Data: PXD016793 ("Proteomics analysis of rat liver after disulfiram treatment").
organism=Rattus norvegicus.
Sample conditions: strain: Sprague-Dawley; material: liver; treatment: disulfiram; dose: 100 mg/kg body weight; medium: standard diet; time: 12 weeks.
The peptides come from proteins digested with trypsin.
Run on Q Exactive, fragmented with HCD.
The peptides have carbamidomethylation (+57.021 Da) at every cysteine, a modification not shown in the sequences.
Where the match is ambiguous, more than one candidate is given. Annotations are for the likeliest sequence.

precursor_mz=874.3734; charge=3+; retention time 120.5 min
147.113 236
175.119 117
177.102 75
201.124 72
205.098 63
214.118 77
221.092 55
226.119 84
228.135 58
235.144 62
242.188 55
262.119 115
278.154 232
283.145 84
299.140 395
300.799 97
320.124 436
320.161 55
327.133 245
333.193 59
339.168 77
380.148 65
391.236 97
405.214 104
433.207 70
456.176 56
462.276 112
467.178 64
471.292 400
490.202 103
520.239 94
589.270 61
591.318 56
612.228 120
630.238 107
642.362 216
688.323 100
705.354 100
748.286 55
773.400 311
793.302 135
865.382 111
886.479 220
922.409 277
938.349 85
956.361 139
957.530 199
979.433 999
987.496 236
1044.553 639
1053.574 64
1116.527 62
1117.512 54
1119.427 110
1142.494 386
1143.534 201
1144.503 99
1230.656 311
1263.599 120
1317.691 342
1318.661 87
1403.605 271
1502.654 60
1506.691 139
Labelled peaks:
y1 +K: 147.113
y2 +M: 278.154
y3 +L: 391.236
y4 +A: 462.276
y5 +E: 591.318
y6 +N: 705.354
y7 +C: 865.382
y8 +G: 922.409
y9 +G: 979.433
y10 +Y: 1142.494
y13 +GGF: 1403.605
b2 +YY: 327.133
b5 +SSE: 630.238
b6 +Y: 793.302
b7 +Y: 956.361
b8 +Y: 1119.427
b5-H2O: 612.228
b7-H2O: 938.349
a2: 299.140
GF-CO internal: 177.102
GF internal: 205.098
VGG internal: 214.118
YG internal: 221.092
GGF internal: 262.119
YVG internal: 320.161
EYY internal: 456.176
YSSE internal: 467.178
Top candidate: YYSSEYYYVGGFYGGCNEALMK, almost certain, 99%
Modified residues: only the fixed ones
Chemical formula: C121H161N25O37S2
Intensity explained: 46%
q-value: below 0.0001
Protein's organism: Rattus norvegicus
Precursor neutral mass: 2620.098 Da
Residues whose order the peaks leave open: S3-E5, G10-F12
Probable co-eluting peptide: IKGWFEPLVEDMQR, 2+, precursor 874.44. Ions: y1 175.119, b2 242.188, y8 987.496, y9 1116.527, y10 1263.599, y12 1506.691